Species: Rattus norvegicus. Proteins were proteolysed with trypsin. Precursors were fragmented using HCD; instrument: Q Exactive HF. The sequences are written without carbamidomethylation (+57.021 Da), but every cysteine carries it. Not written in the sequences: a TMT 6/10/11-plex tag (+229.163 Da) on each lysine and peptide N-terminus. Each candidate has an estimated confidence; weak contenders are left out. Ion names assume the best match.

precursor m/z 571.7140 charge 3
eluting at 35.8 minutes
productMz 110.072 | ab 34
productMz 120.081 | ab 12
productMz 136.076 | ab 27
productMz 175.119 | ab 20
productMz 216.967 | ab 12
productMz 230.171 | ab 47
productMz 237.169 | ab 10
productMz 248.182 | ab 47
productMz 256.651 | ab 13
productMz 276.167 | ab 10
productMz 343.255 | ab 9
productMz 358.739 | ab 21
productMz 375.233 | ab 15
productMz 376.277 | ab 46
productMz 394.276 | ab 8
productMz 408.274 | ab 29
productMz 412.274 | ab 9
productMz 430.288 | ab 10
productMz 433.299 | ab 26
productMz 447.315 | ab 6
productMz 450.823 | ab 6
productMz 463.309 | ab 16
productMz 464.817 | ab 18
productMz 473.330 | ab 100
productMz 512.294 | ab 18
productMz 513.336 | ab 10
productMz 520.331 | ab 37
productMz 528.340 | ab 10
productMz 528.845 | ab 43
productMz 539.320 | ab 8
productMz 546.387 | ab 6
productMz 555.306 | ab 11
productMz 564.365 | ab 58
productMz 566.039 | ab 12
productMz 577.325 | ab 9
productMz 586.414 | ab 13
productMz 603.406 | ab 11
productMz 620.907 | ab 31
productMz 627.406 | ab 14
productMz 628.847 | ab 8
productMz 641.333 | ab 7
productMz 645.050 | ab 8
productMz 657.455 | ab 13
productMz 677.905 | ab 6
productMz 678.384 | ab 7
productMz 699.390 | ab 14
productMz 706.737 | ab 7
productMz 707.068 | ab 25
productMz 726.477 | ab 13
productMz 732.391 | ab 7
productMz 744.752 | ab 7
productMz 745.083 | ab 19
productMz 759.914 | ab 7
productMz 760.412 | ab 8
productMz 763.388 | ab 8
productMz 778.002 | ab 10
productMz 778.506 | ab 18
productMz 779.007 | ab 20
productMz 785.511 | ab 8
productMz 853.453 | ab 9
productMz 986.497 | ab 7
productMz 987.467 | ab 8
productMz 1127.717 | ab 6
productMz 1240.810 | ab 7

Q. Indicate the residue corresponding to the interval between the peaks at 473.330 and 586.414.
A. For a gap of 113.084, the match is leucine or isoleucine (L/I), with residue mass 113.084.

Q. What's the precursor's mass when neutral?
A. The m/z less the proton mass (1.00728), all multiplied by 3, is 1712.120 Da.

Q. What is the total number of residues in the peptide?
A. Peptide length = 9 residues.

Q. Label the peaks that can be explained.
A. y2 (473.33), b6++ (564.37), tag ion (230.17), y1 (376.28), b5++ (528.85), b5-NH3++ (520.33), b7++ (620.91), b3++ (408.27), b2++ (358.74), b4++ (464.82), y4 (657.46), y3 (586.41), precursor-NH3+++ (566.04), y2++ (237.17), y5 (785.51), b7 (1240.81), b6 (1127.72)

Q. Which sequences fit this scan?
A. KEVIQALPK (prob. 99%)